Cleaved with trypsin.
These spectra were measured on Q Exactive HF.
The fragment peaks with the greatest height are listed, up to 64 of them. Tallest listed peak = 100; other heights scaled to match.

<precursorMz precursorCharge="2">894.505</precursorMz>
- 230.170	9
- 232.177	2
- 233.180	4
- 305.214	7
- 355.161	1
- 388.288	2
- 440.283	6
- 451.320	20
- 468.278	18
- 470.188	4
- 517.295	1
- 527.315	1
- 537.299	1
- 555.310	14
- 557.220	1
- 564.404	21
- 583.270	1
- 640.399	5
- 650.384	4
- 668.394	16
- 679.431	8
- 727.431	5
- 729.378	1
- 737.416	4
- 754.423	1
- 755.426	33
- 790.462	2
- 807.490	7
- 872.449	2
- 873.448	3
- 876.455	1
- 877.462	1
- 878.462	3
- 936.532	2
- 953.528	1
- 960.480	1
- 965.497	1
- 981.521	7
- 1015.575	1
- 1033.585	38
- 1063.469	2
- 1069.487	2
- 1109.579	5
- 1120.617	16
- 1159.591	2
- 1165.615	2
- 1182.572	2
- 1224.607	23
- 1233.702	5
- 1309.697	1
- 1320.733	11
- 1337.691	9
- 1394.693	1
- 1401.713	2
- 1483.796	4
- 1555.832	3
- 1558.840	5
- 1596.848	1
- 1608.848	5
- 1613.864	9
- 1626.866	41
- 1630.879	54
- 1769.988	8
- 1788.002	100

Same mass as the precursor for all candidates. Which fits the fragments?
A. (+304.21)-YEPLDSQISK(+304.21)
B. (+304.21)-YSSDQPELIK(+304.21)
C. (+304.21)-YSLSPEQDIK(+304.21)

Choice C, (+304.21)-YSLSPEQDIK(+304.21). b and y ions matched to peaks: 4 for A, 8 for B and 18 for C.

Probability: 99%
Fragment ions:
whole tag 305.214
int PEQ 355.161
a1 440.283
y1 451.320
b1 468.278
int PEQD 470.188
y6++ 517.295
a2 527.315
b2-H2O 537.299
b2 555.310
y2 564.404
int PEQDI 583.270
a3 640.399
b3-H2O 650.384
b3 668.394
y3 679.431
a4 727.431
b4-H2O 737.416
b4 755.426
y4-NH3 790.462
y4 807.490
y5 936.532
a6 953.528
b6 981.521
y6-H2O 1015.575
y6 1033.585
b7 1109.579
y7 1120.617
b8 1224.607
y8 1233.702
a9 1309.697
y9 1320.733
b9 1337.691
prec 1788.002